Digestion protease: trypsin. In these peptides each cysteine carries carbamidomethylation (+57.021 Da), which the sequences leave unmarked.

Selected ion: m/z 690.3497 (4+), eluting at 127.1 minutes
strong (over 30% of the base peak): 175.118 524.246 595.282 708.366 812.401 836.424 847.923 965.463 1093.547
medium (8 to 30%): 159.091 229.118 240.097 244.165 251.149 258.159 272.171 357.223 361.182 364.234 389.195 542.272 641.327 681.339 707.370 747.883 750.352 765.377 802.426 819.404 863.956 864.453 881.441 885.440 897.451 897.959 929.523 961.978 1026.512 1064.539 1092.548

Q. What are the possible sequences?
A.
1. LHLDEVKPEGYVNEAVEQIAYADR (confidence 99%)

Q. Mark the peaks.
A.
y1 175.118
y3 361.182
y4 524.246
y5 595.282
y6 708.366
y7 836.424
y8 965.463
y9 1064.539
y18^2 1026.512
b2 251.149
b3 364.234
b6 707.370
b11^2 641.327
b13^2 747.883
b14^2 812.401
b15^2 847.923
b16^2 897.451
b17^2 961.978
y7-NH3 819.404
internal LD 229.118
b16^2 M+1 897.959

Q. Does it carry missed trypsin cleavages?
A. None present.

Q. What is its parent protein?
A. At1g15730/F7H2_7 (At1g15730, Q9LMR1), residues 225 to 248 (shared; other genes: 2).